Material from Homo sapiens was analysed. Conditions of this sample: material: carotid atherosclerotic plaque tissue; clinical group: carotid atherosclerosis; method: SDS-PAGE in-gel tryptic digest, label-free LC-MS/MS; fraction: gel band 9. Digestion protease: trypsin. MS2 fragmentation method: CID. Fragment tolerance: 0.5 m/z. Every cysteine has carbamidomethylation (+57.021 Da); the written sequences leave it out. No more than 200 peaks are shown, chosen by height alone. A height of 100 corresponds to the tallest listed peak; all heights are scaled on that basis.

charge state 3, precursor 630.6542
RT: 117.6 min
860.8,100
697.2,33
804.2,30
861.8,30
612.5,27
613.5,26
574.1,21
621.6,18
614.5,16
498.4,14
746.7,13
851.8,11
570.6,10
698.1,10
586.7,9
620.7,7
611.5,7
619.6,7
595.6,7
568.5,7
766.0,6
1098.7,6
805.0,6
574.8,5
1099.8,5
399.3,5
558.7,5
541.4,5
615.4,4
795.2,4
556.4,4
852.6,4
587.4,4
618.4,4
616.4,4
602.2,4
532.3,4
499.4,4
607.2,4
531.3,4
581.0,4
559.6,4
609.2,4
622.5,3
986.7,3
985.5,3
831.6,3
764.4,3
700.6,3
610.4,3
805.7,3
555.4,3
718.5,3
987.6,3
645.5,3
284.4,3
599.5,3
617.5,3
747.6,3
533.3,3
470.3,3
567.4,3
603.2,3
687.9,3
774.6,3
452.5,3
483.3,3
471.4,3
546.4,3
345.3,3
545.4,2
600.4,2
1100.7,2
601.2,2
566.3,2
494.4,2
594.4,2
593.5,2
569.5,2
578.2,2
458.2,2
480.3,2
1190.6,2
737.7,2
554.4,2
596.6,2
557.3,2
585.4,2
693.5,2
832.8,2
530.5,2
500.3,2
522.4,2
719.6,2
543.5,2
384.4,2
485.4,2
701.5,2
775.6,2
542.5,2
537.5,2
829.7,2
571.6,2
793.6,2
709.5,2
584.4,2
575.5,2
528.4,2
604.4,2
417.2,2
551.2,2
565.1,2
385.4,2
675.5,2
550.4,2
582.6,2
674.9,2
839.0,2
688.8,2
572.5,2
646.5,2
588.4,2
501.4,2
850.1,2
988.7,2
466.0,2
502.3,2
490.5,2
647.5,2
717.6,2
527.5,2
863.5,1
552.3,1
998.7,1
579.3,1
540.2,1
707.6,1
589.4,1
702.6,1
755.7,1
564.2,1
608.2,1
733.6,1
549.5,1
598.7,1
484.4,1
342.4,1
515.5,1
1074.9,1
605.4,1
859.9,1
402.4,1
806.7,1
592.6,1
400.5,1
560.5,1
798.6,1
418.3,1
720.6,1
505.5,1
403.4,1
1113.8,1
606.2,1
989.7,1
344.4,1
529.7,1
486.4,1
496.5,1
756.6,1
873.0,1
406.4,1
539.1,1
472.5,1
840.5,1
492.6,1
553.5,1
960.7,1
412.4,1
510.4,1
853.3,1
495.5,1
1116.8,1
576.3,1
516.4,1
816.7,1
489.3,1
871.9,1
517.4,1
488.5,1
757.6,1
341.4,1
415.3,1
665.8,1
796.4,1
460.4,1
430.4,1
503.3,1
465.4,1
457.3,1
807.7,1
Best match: AVLDVFEEGTEASAAT(-h2o)AVK 40%; else AVLDVFEEGTEAS(-h2o)AATAVK 15%; else AVLDVFEEGTE(-h2o)ASAATAVK 10%; else AVLDVFEEGT(-h2o)EASAATAVK 10%
Peak annotations (first sequence): 399.3 [b4], 498.4 [b5], 499.4 [b5+i], 586.7 [b11-H2O²⁺], 697.2 [y14²⁺], 746.7 [y15²⁺], 804.2 [y16²⁺], 851.8 [y17-H2O²⁺ or y17-NH3²⁺], 860.8 [y17²⁺], 1190.6 [b11]